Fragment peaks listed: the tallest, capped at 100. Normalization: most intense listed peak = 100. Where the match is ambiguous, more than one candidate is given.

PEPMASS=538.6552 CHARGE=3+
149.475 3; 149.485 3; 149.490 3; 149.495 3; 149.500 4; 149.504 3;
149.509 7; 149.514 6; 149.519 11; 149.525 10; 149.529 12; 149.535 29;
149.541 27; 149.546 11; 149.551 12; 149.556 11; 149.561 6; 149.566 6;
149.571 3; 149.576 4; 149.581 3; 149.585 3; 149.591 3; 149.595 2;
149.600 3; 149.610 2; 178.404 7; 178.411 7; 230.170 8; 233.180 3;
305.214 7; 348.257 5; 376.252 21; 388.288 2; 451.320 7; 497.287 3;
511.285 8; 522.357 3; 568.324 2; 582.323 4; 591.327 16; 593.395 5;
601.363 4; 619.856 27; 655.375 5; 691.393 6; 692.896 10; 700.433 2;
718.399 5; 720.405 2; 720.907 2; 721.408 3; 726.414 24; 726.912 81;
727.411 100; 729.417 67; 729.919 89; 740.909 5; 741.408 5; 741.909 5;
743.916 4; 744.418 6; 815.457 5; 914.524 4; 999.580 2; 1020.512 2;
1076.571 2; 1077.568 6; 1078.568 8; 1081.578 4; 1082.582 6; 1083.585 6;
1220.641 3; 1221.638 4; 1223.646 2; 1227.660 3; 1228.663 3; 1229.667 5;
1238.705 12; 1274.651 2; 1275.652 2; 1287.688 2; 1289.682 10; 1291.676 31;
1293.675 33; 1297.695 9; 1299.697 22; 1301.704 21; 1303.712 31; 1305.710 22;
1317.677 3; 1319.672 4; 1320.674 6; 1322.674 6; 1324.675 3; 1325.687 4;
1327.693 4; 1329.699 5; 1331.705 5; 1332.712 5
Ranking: {"[TMTpro]-APQVVAEAAK[TMTpro] and a sodium ion in place of a proton (+21.982 Da), position not fixed by the fragments": "weak"}
Observed mass: 1612.944 Da
Assignments: 305.21 (cleaved tag) | 348.26 (a1+) | 376.25 (b1+) | 451.32 (y1+) | 522.36 (y2+) | 593.40 (y3+) | 601.36 (b3+) | 619.86 (y9++) | 700.43 (b4+) | 726.41 (y4-H2O+) | 744.42 (y4+) | 815.46 (y5+) | 914.52 (y6+) | 1238.71 (y9+)

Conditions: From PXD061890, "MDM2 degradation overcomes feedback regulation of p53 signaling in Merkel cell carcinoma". Species: Homo sapiens. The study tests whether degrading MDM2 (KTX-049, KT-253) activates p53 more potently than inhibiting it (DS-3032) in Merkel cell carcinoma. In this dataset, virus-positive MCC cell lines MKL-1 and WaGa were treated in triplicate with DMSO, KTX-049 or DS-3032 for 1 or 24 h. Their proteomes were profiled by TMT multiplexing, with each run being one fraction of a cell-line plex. Cells lysed in 8 M urea/EPPS, reduced (TCEP), alkylated (iodoacetamide), methanol-chloroform precipitated, trypsin digested, TMT labelled and fractionated; analysed on Orbitrap Fusion Lumos. The protease here was trypsin. Mass spectrometer Orbitrap Fusion Lumos, fragmentation HCD.